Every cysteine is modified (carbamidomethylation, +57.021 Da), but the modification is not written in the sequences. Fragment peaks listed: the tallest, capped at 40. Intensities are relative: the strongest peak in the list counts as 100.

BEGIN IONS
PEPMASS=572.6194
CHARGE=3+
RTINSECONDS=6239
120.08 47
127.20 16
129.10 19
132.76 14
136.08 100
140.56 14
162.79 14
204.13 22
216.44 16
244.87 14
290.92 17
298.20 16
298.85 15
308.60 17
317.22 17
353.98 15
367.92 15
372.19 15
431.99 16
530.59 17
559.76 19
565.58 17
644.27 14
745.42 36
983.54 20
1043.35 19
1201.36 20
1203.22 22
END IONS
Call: QIMSFGSGYGGNSLLGK, about even, 60%
Precursor neutral mass: 1714.836 Da
Identified fragments:
120.08: immonium F
129.10: y1-H2O
136.08: immonium Y
204.13: y2
317.22: y3
372.19: internal GNSL
745.42: y8

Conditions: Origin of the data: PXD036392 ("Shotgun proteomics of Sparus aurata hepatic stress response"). This sample is of Sparus aurata origin. Recorded for this sample: material: liver; trial: overcrowding; time: 54 days. Digest: trypsin. MS/MS acquired on Q Exactive.